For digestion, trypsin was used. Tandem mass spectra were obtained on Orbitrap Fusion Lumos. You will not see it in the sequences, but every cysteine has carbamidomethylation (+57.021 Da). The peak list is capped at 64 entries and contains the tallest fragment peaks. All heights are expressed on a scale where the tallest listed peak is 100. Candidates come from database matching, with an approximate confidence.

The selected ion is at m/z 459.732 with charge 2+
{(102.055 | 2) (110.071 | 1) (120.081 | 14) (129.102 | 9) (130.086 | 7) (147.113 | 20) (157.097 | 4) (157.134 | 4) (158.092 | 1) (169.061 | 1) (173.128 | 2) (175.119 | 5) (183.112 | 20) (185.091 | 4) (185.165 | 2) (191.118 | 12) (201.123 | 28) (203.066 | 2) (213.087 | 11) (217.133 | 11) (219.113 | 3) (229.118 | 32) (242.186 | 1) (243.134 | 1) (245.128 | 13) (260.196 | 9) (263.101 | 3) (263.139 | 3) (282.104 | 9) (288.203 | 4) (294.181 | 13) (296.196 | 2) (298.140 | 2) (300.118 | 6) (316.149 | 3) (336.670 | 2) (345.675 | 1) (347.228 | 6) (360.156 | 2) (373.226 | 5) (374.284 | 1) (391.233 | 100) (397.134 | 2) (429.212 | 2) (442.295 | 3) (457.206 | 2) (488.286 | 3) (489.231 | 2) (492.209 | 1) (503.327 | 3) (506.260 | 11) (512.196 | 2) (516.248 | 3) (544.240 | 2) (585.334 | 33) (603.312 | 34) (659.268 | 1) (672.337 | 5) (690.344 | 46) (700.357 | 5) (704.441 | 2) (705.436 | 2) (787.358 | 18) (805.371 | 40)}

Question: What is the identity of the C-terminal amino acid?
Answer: K, lysine.

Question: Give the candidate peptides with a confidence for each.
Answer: {"LDSPDPFK": 0.99}

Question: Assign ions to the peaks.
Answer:
147.113,y1
294.181,y2
391.233,y3
506.260,y4
603.312,y5
690.344,y6
345.675,y6^2
805.371,y7
229.118,b2
316.149,b3
129.102,y1-18
130.086,y1-17
373.226,y3-18
489.231,y4-17
672.337,y6-18
336.670,y6-18^2
787.358,y7-18
298.140,b3-18
201.123,a2
157.097,int SP-28
185.091,int SP
203.066,int DS
213.087,int PD
217.133,int PF-28
245.128,int PF
300.118,int DSP
360.156,int DPF
457.206,int PDPF
120.081,imm(F)

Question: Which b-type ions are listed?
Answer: b2 and b3.

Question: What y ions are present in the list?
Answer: y1, y2, y3, y4, y5, y6 and y7.